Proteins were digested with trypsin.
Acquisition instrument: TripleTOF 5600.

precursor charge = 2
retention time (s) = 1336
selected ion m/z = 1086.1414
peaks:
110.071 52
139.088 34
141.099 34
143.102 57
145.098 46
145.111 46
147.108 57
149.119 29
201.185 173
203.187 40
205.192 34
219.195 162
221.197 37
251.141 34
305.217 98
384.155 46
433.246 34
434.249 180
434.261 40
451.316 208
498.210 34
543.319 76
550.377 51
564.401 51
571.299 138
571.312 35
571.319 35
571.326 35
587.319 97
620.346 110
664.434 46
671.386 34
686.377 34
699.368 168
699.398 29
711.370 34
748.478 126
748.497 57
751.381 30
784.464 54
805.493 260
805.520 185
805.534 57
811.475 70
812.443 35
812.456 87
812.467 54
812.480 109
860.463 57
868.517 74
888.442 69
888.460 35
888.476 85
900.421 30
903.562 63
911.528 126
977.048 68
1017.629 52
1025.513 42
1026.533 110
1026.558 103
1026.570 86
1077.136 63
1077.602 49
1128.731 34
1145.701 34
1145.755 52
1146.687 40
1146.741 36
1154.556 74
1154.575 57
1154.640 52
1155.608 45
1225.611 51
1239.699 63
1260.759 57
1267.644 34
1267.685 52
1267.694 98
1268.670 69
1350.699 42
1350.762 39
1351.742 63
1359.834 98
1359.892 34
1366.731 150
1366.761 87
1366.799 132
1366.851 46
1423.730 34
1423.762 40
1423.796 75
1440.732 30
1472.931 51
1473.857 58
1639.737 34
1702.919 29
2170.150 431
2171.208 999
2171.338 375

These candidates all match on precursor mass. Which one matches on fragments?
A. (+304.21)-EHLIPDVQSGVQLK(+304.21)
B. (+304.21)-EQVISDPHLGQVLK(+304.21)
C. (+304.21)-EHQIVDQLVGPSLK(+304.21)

Candidate C, (+304.21)-EHQIVDQLVGPSLK(+304.21). b and y ion matches: 4 for A, 5 for B and 16 for C.

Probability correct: 99%
Peak labels: 110.071 is immonium H, 434.261 is b1, 451.316 is y1, 543.319 is a2, 564.401 is y2, 571.312 is b2, 671.386 is a3, 699.368 is b3, 748.478 is y4, 784.464 is a4, 805.520 is y5, 812.456 is b4, 911.528 is b5, 1026.558 is b6, 1077.136 is precursor-H2O²⁺, 1077.602 is precursor-NH3²⁺, 1145.701 is y8, 1239.699 is a8, 1260.759 is y9, 1267.694 is b8, 1359.834 is y10, 1366.761 is b9, 1423.796 is b10, 1702.919 is b13-H2O